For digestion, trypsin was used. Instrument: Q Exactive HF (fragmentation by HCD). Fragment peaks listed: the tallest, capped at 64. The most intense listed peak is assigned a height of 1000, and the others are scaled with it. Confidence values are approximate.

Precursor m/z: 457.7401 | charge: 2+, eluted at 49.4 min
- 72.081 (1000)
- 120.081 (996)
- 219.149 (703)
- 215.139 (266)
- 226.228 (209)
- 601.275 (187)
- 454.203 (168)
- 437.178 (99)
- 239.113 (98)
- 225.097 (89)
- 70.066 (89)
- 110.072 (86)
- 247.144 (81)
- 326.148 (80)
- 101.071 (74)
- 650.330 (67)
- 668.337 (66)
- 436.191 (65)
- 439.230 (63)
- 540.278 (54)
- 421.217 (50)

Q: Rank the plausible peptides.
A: VFQTHSPV
ID confidence: very high, 98%
Competing matches: none found

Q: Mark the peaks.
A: imm(V) 72.081; imm(F) 120.081; a2 219.149; y2 215.139; int(QTHS) 454.203; int(TH) 239.113; int(HS) 225.097; imm(P) 70.066; imm(H) 110.072; b2 247.144; int(THS) 326.148; imm(Q) 101.071; y6-H2O 650.330; y6 668.337; y4 439.230; y5 540.278; y4-H2O 421.217